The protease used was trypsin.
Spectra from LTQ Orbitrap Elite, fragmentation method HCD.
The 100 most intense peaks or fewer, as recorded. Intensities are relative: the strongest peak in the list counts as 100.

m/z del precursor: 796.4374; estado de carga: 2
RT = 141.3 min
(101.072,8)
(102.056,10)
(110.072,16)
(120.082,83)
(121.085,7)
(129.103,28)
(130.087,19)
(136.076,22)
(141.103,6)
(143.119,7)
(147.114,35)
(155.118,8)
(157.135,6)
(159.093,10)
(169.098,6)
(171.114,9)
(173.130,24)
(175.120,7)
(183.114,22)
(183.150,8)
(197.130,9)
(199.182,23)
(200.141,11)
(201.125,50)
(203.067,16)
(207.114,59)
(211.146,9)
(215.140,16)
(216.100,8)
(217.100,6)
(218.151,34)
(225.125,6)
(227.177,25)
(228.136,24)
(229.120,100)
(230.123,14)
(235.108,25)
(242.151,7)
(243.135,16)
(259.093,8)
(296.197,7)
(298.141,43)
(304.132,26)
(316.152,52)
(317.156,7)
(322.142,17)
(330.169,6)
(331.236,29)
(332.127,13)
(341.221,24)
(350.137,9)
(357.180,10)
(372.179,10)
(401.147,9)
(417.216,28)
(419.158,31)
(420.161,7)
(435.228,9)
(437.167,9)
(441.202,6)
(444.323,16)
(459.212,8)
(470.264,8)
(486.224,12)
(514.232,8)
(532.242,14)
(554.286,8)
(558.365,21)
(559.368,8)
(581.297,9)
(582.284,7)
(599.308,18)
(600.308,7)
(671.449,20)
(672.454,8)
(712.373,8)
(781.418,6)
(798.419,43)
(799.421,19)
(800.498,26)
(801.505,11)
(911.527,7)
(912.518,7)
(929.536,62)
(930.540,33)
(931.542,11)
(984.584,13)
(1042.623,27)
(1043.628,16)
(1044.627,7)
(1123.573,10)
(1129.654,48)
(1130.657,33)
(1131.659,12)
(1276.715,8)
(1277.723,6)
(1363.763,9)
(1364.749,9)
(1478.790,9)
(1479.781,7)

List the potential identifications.
IDSFSIEELNLLAK - very strong, 99%

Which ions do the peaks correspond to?
| m/z | ion |
|---|---|
| 102.056 | immonium E |
| 120.082 | immonium F |
| 121.085 | immonium F isotope |
| 129.103 | y1-H2O |
| 130.087 | y1-NH3 |
| 147.114 | y1 |
| 199.182 | int(LL-CO) |
| 200.141 | y2-H2O |
| 201.125 | a2 |
| 203.067 | int(DS) |
| 207.114 | int(SF-CO) |
| 215.140 | int(IE-CO) |
| 217.100 | int(SF-H2O) |
| 218.151 | y2 |
| 225.125 | int(IE-H2O) |
| 227.177 | int(LL) |
| 228.136 | int(LN) |
| 229.120 | b2 |
| 230.123 | b2 isotope |
| 235.108 | int(SF) |
| 243.135 | int(IE) |
| 259.093 | int(EE) |
| 298.141 | b3-H2O |
| 304.132 | int(SFS-H2O) |
| 316.152 | b3 |
| 317.156 | b3 isotope |
| 322.142 | int(SFS) |
| 330.169 | int(SIE) |
| 331.236 | y3 |
| 332.127 | int(DSF-H2O) |
| 341.221 | int(LNL) |
| 350.137 | int(DSF) |
| 357.180 | int(ELN) |
| 372.179 | int(IEE) |
| 435.228 | int(SFSI) |
| 437.167 | int(DSFS) |
| 444.323 | y4 |
| 459.212 | int(SIEE) |
| 470.264 | int(ELNL) |
| 486.224 | int(EELN) |
| 532.242 | b5-H2O |
| 558.365 | y5 |
| 559.368 | y5 isotope |
| 671.449 | y6 |
| 672.454 | y6 isotope |
| 800.498 | y7 |
| 801.505 | y7 isotope |
| 911.527 | y8-H2O |
| 929.536 | y8 |
| 930.540 | y8 isotope |
| 931.542 | y8 2nd isotope |
| 1042.623 | y9 |
| 1043.628 | y9 isotope |
| 1044.627 | y9 2nd isotope |
| 1129.654 | y10 |
| 1130.657 | y10 isotope |
| 1131.659 | y10 2nd isotope |
| 1276.715 | y11 |
| 1277.723 | y11 isotope |
| 1363.763 | y12 |
| 1478.790 | y13 |
| 1479.781 | y13 isotope |